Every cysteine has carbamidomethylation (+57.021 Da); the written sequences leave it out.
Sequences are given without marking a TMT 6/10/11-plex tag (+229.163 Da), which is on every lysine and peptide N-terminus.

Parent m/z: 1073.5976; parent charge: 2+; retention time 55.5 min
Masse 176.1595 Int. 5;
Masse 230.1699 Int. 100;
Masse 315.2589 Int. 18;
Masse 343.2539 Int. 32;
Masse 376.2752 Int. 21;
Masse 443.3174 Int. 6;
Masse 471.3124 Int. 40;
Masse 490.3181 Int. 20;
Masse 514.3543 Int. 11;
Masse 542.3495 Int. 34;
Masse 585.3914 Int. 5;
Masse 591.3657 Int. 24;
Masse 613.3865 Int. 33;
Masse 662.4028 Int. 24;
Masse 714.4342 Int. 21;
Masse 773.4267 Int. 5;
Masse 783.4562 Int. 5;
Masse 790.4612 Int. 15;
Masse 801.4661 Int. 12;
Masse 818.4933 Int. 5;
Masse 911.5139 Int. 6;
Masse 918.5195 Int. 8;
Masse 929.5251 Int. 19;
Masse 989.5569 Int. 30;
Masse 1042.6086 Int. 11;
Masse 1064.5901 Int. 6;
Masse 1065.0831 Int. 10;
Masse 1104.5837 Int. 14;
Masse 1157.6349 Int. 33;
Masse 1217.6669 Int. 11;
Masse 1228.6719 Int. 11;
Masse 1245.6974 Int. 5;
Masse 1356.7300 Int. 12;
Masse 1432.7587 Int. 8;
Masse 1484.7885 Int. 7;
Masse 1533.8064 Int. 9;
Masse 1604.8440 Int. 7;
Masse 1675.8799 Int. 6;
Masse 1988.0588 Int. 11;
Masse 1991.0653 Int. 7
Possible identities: {"LQAATSQLDAQQATNK": 0.99}
PTMs: only the fixed ones | Chemical formula: C85[13C]8H158N24[15N]2O31 | Monoisotopic mass: 2145.1795 Da | Share of listed intensity explained: 94% | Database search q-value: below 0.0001 | Protein: Restin homolog (CLIP-190, Q9VJE5) | Location: 1331-1346 | Precursor neutral mass: 2145.181 Da | Order taken from the database: none
Matched peaks: intact tag 230.1699, a1+ 315.2589, b1+ 343.2539, y1+ 376.2752, a2+ 443.3174, b2+ 471.3124, y2+ 490.3181, a3+ 514.3543, b3+ 542.3495, a4+ 585.3914, y3+ 591.3657, b4+ 613.3865, y4+ 662.4028, b5+ 714.4342, b6-H2O+ 783.4562, y5+ 790.4612, b6+ 801.4661, b7-H2O+ 911.5139, y6+ 918.5195, b7+ 929.5251, y7+ 989.5569, b8+ 1042.6086, precursor-H2O++ 1064.5901, precursor-NH3++ 1065.0831, y8+ 1104.5837, b9+ 1157.6349, y9+ 1217.6669, b10+ 1228.6719, b11+ 1356.7300, y11+ 1432.7587, b12+ 1484.7885, y12+ 1533.8064, y13+ 1604.8440, y14+ 1675.8799

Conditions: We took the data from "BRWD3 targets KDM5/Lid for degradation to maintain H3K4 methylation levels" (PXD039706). The sample was sourced from Drosophila melanogaster. Conditions of this sample: material: embryos; time: 18-24 h after egg laying; extract: anti-HA immunoprecipitation; mixed conditions: BRWD3-HA IP and Oregon-R control IP, 3 replicates each. The proteins were cleaved with trypsin. Precursors were fragmented using HCD; instrument: Orbitrap Fusion.